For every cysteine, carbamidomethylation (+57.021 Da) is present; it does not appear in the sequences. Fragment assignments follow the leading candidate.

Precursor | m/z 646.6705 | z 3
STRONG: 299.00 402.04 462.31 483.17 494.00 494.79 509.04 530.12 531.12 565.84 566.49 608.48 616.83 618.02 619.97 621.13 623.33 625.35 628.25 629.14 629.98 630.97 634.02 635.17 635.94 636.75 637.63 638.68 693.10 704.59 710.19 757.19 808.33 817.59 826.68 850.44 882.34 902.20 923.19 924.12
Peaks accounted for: y_3 +NLR at 402.04 | y_4 +Q at 530.12 | y_5 +Y at 693.10 | y_6 +D at 808.33 | y_7 +D at 923.19 | b_8 at 902.20 | b_10++ +LD at 565.84 | b_11++ +D at 623.33 | b_12++ +Y at 704.59 | b_15++ +QNL at 882.34 | y_4 isotope at 531.12 | y_7 isotope at 924.12
Assignment: FKVIEGDLLDDYQNLR [high]
Mods: none; Mass error: +0.1 ppm; Bond coverage: 7 of 15; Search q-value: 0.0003; Residues the ladder does not order: F1-L8, N14-L15

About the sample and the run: Digestion of the proteins employed trypsin. Fragmentation mode: CID. Expect fragment mass errors of up to 0.5 m/z.